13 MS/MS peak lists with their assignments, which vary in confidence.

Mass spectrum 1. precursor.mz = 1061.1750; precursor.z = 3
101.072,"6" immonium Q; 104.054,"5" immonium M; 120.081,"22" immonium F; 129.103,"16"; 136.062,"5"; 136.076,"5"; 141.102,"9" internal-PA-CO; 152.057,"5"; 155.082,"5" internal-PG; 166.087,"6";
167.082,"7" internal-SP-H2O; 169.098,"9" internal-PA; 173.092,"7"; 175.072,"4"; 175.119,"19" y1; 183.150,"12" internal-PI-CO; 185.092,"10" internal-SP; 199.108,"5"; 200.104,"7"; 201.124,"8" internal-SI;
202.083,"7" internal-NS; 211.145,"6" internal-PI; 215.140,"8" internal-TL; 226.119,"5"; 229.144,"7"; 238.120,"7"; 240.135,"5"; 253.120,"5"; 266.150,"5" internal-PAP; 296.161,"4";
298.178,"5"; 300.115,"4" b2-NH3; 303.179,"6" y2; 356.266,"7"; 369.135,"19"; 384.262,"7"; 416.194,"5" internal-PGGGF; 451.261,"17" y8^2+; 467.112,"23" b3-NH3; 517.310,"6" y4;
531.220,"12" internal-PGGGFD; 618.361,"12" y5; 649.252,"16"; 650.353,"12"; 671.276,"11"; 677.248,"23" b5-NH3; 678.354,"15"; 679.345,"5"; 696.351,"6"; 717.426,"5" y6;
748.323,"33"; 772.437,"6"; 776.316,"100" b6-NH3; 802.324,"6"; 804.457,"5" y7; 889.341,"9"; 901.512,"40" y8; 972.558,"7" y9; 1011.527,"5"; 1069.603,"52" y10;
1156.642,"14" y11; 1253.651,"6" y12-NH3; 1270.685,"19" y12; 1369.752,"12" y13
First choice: C(+57.02)RS(+79.97)PIVPGGGFDGTMSIVNSPAPSVTTLQR (prob. 70%); or C(+57.02)RSPIVPGGGFDGTMS(+79.97)IVNSPAPSVTTLQR (prob. 10%); or C(+57.02)RSPIVPGGGFDGT(+79.97)MSIVNSPAPSVTTLQR (prob. 10%)
Localization is not certain.
From protein: Uncharacterized protein (NCU09003, Q7S2W7)

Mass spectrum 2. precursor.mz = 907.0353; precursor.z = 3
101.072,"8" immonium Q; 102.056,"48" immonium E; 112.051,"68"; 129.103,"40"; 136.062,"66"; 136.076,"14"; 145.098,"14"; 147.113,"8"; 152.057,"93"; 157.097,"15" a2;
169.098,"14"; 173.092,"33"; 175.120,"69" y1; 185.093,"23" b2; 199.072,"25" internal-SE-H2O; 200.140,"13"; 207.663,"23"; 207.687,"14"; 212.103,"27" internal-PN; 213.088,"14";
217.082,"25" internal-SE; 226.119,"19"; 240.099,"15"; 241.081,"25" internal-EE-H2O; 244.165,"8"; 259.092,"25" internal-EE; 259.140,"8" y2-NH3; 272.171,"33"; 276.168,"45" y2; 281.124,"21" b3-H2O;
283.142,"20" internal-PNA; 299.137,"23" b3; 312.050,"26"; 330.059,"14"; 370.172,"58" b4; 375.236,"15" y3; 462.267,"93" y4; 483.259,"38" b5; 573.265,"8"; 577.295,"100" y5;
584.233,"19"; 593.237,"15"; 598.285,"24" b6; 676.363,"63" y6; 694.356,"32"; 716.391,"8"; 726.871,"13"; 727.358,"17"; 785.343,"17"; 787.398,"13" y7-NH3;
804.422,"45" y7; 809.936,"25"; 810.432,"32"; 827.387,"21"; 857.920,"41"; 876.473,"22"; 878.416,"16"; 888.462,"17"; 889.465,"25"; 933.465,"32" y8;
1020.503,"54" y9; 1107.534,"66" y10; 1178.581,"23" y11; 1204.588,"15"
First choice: SPNALDGSDDSGS(+79.97)EEASSEQVDSVTR (prob. 35%); or SPNALDGSDDS(+79.97)GSEEASSEQVDSVTR (prob. 30%); or SPNALDGS(+79.97)DDSGSEEASSEQVDSVTR (prob. 30%)
Localization is not certain.
From protein: ubiquitinyl hydrolase 1 (NCU00480, Q7RWU7)

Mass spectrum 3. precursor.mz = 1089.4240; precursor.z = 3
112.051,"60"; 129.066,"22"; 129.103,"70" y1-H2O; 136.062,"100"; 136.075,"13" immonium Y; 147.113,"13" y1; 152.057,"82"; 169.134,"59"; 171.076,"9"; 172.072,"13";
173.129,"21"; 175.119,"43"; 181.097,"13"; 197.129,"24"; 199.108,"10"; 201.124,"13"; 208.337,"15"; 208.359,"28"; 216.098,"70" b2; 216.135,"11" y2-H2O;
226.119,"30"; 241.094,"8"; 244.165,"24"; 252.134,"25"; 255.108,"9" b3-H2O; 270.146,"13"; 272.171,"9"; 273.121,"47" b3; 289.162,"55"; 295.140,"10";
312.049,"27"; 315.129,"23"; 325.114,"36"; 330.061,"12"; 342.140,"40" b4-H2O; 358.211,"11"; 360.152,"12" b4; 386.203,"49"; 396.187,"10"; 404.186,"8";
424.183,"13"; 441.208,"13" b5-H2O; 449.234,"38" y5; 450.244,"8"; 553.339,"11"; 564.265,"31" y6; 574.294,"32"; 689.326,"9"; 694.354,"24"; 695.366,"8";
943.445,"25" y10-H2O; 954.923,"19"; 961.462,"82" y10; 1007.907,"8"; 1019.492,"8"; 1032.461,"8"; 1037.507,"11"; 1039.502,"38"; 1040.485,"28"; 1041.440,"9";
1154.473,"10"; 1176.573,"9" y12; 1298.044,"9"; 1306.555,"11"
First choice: TNGSVSS(+79.97)LNGMDYSGS(+79.97)EDESKPGKDDGTGSK (prob. 10%); or TNGSVSSLNGMDYS(+79.97)GS(+79.97)EDESKPGKDDGTGSK (prob. 10%); or TNGSVSSLNGMDYSGS(+79.97)EDES(+79.97)KPGKDDGTGSK (prob. 10%); or TNGSVSS(+79.97)LNGMDYS(+79.97)GSEDESKPGKDDGTGSK (prob. 10%); or something unlisted (prob. 60%)
Localization is not certain.

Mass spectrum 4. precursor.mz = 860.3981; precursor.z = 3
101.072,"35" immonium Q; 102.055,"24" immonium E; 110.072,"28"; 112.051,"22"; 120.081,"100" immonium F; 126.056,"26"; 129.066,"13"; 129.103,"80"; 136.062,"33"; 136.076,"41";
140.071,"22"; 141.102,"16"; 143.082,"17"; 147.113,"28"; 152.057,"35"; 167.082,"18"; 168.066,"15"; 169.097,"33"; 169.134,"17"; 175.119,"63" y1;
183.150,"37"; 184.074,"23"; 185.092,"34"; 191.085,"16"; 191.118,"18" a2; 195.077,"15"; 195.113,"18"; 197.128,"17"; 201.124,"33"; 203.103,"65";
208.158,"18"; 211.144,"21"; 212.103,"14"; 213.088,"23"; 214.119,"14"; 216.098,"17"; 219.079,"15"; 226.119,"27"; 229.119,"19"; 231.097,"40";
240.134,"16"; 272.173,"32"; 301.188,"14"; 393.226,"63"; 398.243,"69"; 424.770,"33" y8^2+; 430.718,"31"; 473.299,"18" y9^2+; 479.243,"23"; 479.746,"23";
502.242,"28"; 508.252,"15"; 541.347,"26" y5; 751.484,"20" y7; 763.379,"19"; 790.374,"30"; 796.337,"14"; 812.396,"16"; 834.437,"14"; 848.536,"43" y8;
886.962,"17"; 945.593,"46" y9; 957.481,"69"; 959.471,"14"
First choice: AFQDEALSDDLS(+79.97)DM(+15.99)PPPLPGLVR (prob. 60%); or AFQDEALS(+79.97)DDLSDM(+15.99)PPPLPGLVR (prob. 30%)
Localization is not certain.
From protein: Signal recognition particle receptor subunit alpha homolog (NCU11187, A7UVV7)

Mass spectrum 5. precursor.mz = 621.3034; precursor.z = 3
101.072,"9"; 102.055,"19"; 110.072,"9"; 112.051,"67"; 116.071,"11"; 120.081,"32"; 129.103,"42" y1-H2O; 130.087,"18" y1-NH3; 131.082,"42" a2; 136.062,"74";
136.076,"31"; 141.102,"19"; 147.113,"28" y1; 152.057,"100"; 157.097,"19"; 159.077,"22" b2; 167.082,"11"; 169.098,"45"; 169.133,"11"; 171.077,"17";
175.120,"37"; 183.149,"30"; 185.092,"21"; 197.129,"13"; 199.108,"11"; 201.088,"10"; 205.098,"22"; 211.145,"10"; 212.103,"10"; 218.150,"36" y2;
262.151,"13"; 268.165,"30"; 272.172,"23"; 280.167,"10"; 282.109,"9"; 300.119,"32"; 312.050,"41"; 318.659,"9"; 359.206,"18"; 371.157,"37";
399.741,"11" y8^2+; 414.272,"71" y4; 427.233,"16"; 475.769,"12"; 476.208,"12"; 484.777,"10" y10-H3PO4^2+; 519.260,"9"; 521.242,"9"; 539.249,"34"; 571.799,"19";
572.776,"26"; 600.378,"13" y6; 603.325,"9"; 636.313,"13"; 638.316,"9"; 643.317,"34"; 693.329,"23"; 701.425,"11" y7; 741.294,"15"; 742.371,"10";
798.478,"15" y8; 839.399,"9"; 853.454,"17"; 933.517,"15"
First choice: SAPSDAPAVS(+79.97)TPTSVPVAK (prob. 60%); or SAPSDAPAVST(+79.97)PTSVPVAK (prob. 25%)
Localization is not certain.
From protein: Uncharacterized protein (NCU03035, Q7SDH3)

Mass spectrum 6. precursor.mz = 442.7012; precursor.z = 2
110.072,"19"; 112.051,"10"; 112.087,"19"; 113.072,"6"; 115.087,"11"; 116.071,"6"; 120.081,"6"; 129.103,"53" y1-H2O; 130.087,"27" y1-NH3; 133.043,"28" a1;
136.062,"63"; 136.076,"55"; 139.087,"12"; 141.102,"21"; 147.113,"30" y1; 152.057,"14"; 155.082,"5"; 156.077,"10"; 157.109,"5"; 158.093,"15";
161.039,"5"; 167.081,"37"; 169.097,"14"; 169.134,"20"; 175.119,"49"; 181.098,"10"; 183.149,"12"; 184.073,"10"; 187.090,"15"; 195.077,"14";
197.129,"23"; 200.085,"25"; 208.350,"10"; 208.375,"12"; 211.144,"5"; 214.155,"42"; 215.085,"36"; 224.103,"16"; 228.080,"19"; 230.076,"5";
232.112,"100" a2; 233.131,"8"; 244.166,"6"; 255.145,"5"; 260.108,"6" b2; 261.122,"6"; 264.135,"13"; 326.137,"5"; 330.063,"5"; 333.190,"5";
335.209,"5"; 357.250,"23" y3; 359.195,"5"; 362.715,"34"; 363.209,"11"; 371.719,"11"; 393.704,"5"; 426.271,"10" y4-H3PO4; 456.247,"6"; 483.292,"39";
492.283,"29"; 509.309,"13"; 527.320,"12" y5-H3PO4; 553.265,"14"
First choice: C(+57.02)VTS(+79.97)PIK (prob. 75%); or something unlisted (prob. 25%)

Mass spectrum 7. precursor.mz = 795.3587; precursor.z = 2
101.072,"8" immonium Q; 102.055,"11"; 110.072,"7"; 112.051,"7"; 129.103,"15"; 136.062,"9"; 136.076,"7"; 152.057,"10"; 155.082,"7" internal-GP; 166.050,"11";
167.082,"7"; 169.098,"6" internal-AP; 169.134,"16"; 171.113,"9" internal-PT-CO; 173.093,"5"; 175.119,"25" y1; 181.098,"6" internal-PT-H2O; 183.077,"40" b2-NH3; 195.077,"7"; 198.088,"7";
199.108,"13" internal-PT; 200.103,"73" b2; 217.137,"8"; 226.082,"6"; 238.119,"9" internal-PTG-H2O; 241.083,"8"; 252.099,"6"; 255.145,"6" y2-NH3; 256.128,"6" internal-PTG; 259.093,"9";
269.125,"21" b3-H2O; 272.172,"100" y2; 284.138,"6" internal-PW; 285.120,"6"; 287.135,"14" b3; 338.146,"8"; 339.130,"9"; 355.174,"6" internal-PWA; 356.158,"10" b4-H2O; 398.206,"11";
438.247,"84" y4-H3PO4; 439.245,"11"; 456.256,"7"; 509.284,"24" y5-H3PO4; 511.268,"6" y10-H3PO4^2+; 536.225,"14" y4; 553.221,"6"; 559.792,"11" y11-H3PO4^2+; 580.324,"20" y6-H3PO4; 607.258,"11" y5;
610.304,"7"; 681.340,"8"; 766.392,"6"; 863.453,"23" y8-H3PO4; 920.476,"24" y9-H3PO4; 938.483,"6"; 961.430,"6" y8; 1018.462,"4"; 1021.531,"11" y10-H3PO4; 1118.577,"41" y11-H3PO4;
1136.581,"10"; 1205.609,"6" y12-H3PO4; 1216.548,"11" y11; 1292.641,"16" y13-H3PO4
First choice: AQSSPTGPWAAPS(+79.97)PR (prob. 99%)
Explained intensity: 73%; From protein: Leucine Rich Repeat domain-containing protein (NCU00046, U9WGL9)

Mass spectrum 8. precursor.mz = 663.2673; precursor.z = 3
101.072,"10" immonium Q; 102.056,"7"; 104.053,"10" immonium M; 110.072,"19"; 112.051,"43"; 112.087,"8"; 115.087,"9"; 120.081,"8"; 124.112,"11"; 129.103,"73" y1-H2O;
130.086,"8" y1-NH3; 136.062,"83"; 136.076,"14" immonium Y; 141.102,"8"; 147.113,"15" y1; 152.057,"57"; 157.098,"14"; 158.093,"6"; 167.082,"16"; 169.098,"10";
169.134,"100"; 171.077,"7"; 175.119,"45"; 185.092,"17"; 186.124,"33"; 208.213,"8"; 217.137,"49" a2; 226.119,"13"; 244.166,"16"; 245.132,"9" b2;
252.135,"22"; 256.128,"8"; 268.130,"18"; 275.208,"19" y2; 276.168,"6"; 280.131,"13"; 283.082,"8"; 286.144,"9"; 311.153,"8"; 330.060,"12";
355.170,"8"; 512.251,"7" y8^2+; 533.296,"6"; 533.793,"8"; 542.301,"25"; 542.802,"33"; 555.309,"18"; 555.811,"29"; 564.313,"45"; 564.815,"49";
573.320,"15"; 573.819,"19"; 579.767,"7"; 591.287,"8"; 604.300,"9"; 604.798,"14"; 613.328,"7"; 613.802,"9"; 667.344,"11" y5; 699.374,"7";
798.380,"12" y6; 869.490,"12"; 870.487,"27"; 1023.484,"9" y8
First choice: LMPS(+79.97)TSST(+79.97)PQMYNDKK (prob. 15%); or LMPSTSS(+79.97)T(+79.97)PQMYNDKK (prob. 10%); or LMPS(+79.97)TSS(+79.97)TPQMYNDKK (prob. 10%); or LMPSTS(+79.97)ST(+79.97)PQMYNDKK (prob. 10%); or something unlisted (prob. 55%)
Localization is not certain.

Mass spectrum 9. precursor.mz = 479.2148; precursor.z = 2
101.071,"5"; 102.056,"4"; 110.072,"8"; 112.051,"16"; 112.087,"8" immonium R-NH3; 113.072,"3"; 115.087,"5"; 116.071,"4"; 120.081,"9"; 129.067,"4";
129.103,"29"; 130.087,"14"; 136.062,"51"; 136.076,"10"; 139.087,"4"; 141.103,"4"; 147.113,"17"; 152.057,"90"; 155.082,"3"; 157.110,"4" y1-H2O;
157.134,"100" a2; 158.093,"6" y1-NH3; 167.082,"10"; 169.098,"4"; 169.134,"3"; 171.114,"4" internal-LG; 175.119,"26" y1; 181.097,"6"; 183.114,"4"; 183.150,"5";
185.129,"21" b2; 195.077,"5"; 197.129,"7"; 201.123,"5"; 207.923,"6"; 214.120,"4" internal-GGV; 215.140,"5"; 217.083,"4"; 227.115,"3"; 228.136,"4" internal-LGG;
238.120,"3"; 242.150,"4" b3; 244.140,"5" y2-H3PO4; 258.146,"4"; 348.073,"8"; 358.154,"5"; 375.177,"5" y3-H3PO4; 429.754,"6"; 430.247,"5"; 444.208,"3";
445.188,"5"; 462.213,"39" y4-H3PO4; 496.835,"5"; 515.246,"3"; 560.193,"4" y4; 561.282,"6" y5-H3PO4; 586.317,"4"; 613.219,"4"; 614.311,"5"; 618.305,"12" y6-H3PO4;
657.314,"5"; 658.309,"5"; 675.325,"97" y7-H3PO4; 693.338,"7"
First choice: ALGGVSMS(+79.97)R (prob. 90%); or ALGGVS(+79.97)MSR (prob. 5%)
Localization is not certain.
Explained intensity: 45%; From protein: Nif-specific regulatory protein (NCU01599, F5HHR7)

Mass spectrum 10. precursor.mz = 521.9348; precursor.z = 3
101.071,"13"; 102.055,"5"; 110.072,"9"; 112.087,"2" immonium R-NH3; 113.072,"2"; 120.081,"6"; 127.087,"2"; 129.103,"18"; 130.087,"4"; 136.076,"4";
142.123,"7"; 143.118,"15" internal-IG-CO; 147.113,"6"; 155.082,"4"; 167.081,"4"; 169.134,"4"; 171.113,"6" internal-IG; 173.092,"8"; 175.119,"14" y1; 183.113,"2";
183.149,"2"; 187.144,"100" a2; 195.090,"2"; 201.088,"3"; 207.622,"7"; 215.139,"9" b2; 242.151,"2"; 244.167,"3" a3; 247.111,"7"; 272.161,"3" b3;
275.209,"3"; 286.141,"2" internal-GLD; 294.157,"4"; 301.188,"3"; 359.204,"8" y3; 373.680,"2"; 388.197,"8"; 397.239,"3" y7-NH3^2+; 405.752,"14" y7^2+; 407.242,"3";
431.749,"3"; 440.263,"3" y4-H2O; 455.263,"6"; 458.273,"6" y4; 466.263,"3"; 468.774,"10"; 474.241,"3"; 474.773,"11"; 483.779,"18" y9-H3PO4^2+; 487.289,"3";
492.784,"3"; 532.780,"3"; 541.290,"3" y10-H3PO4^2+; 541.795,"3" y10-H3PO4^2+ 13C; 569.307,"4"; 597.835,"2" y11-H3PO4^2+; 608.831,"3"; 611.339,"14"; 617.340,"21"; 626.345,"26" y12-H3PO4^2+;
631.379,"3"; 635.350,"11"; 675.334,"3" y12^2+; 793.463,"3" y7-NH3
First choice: TIGLDSS(+79.97)PVRVPSR (prob. 95%)
Explained intensity: 50%; From protein: Actin-interacting protein (bud6, Q7RVZ1)

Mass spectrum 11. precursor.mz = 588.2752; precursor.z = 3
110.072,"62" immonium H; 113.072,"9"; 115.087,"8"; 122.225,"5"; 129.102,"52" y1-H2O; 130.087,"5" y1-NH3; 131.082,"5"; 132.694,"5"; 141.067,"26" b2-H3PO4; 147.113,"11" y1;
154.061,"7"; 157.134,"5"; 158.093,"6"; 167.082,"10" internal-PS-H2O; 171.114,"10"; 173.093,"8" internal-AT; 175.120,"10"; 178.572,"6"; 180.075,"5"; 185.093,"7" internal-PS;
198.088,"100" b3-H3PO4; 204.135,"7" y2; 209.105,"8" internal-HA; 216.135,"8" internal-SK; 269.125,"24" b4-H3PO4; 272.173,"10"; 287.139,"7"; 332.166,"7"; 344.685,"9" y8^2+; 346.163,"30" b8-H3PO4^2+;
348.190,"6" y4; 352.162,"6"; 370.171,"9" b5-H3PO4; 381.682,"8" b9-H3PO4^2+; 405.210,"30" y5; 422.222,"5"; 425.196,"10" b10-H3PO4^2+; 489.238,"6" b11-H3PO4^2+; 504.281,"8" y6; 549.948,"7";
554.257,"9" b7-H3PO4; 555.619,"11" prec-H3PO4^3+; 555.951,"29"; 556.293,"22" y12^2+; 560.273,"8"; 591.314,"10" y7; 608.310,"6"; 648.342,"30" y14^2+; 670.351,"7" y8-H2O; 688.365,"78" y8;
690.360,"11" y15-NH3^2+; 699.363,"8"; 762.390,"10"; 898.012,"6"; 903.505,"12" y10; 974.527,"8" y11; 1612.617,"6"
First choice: T(+79.97)GGATPSHASKPSVGGSGK (prob. 85%); or TGGAT(+79.97)PSHASKPSVGGSGK (prob. 10%)
Localization is not certain.
Explained intensity: 77%; From protein: Fimbrin (fim, Q7RVP7)

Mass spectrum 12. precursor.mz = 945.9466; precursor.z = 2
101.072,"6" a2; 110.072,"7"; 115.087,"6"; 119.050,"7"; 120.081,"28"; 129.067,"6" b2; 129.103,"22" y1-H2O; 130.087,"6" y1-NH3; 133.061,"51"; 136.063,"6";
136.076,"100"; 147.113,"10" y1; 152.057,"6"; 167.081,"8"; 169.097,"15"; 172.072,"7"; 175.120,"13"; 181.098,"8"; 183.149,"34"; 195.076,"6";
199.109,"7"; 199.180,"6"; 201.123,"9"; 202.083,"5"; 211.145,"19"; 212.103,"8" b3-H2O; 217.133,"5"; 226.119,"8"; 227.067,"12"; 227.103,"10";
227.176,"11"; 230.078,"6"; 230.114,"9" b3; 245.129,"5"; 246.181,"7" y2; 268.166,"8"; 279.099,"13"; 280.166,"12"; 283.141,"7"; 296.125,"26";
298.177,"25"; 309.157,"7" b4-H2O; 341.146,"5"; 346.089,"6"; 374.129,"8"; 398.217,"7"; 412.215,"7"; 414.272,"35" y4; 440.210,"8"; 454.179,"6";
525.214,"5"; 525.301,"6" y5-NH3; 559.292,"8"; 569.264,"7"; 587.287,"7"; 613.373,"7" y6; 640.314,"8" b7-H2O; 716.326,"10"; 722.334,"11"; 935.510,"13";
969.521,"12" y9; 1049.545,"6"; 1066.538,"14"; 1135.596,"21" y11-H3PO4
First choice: AGTPISMPS(+79.97)PMQAQPAVK (prob. 65%); or AGTPIS(+79.97)MPSPMQAQPAVK (prob. 20%); or something unlisted (prob. 15%)
Localization is not certain.
From protein: Uncharacterized protein (NCU05565, V5ILF0)

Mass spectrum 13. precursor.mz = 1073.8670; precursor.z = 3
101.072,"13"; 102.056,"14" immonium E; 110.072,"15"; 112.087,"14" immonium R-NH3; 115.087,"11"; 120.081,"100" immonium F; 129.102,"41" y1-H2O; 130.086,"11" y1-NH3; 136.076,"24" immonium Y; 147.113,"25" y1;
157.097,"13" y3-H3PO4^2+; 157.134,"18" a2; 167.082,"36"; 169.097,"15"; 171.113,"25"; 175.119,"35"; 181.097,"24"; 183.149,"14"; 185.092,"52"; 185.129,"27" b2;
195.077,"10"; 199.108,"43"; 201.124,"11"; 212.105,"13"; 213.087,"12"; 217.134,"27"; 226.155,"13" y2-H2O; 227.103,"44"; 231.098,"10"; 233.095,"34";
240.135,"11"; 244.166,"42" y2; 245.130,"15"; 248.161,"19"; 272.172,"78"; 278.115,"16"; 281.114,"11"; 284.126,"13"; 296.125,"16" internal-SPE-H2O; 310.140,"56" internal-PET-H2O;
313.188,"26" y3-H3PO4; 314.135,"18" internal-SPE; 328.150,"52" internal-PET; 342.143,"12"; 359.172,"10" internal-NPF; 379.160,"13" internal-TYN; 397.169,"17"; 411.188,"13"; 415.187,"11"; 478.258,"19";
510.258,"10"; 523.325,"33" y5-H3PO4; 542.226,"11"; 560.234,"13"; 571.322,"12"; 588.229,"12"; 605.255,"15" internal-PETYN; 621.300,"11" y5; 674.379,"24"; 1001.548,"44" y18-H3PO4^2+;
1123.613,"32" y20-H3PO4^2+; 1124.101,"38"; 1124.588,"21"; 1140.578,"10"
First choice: LASPETYNPFPTFSYTGPLRPVYPLS(+79.97)PK (prob. 90%)
Explained intensity: 45%; From protein: Methionine aminopeptidase (NCU06923, Q7S3D0)

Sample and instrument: The sample was taken from Neurospora crassa. The sample was digested using trypsin. Recorded on Q Exactive.